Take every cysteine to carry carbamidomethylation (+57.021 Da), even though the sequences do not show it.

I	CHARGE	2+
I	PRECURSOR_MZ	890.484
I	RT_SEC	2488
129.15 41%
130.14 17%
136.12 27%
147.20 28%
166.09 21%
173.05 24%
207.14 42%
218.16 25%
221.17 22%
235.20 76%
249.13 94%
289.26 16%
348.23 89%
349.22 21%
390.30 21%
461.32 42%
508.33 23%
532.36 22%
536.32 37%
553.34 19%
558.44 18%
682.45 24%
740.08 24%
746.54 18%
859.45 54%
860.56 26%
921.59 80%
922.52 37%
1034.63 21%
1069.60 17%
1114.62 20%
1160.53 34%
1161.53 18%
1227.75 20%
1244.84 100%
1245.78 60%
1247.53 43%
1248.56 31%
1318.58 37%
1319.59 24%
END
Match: TAEPHPLLPGTIYTAAK
Est. probability: 99%
Other contenders: -
Modifications: none | Chemical formula: C82H130N20O24 | Calculated monoisotopic mass: 1778.9567 Da | Cleavages seen: 11 of 16 | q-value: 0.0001 | Measured neutral mass: 1778.953 Da | Order not fixed by the main ion series: T1-A2, P4-H5, P6-L7, P9-T11
Assignments:
ion	m/z
y1-H2O	129.15
immonium Y	136.12
y1	147.20
b2	173.05
y2	218.16
y3	289.26
y4	390.30
y9^2	461.32
a5	508.33
b5	536.32
y5	553.34
y13-H2O^2	682.45
y14^2	740.08
b7	746.54
b8	859.45
b8 13C	860.56
y9	921.59
y9 13C	922.52
y10	1034.63
b11	1114.62
b12	1227.75
y12	1244.84
y12 13C	1245.78

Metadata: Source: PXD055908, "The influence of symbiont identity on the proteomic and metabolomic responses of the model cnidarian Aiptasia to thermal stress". The origin of the sample is Exaiptasia diaphana. Sample conditions: material: host tissue fraction (symbionts removed). Proteolysis: trypsin. Note that the data were acquired on Orbitrap Fusion Lumos with HCD fragmentation. Fragment tolerance: 0.5 m/z.